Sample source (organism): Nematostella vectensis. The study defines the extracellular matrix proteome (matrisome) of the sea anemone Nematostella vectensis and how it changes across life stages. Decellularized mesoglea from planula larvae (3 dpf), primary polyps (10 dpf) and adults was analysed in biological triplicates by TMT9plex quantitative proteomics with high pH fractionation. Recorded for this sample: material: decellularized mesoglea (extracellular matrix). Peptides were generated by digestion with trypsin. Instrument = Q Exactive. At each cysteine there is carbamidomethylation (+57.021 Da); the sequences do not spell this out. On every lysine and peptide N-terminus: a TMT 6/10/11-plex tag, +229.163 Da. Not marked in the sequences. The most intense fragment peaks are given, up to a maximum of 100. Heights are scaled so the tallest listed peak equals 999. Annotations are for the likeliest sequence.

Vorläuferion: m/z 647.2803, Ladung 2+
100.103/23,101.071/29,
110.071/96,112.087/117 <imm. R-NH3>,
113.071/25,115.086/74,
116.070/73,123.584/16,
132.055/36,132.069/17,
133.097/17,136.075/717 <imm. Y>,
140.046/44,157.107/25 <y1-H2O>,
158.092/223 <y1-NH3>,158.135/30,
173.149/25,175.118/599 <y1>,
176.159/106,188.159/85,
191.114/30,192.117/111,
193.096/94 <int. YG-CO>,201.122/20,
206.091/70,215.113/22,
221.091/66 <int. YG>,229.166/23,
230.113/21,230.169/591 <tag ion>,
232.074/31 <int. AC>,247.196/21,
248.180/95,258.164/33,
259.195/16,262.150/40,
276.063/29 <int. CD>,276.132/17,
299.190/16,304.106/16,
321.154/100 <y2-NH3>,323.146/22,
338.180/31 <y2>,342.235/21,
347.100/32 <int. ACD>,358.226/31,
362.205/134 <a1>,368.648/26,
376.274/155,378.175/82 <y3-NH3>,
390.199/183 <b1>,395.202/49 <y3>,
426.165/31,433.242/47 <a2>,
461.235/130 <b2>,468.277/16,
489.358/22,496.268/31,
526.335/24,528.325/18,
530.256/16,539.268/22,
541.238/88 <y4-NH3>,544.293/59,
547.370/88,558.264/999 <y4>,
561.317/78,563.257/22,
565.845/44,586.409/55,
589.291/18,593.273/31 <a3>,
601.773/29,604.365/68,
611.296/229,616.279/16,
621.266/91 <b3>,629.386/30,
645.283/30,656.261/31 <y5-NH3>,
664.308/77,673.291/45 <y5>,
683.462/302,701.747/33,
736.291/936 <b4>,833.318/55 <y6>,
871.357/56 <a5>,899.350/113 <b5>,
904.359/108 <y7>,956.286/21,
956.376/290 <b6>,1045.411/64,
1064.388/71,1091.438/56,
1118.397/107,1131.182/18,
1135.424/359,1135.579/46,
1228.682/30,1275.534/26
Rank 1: CACDYGYR
ID confidence: near certain, 99%
Molecular formula: C51[13C]4H81N14[15N]O17S2; Backbone bonds with an ion: 7 of 7; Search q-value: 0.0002; From protein: EGF-like domain-containing protein (NEMVEDRAFT_v1g95182, A7RVK3); Position in protein: 113-120